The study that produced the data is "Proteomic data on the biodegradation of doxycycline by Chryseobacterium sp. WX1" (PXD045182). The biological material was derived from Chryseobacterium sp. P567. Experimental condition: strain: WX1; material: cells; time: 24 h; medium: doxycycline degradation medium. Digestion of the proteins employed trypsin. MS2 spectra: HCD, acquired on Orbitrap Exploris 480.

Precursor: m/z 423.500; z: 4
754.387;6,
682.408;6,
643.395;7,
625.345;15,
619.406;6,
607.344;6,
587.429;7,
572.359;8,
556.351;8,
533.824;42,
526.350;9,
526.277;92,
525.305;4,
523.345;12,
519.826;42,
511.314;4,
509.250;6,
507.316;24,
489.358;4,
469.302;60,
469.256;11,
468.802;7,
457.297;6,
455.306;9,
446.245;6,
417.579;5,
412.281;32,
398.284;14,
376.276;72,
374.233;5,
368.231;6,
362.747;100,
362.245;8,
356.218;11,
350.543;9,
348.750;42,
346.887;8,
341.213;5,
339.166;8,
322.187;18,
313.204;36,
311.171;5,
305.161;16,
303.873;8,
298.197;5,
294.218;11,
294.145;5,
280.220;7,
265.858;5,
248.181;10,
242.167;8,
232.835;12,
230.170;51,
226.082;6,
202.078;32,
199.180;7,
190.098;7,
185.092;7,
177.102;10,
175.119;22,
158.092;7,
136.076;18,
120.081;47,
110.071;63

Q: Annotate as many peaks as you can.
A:
y(1) +R: 175.119
y(2) +F: 322.187
y(3) +F: 469.256
y(4) +G: 526.277
y(5) +V: 625.345
y(6) +E: 754.387
b(1) +(tmt)-K(tmt): 587.429
b(1)(2+): 294.218
b(2)(2+) +H: 362.747
b(2)(3+): 242.167
b(3)(2+) +V: 412.281
b(4)(2+) +N: 469.302
b(4)(3+): 313.204
b(5)(2+) +E: 533.824
b(5)(3+): 356.218
y(1)-17: 158.092
y(2)-17: 305.161
y(4)-17: 509.250
b(5)-17(2+): 525.305
imm H: 110.071
imm F: 120.081
tag ion: 230.170

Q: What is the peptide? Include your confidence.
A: (tmt)-K(tmt)HVNEVGFFR, 0.99

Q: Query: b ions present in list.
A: b1, b2, b3, b4 and b5.

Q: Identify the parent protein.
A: 5'(3')-deoxyribonucleotidase (EU348_06505, A0A411DKH8, Chryseobacterium indologenes), residues 50 to 59.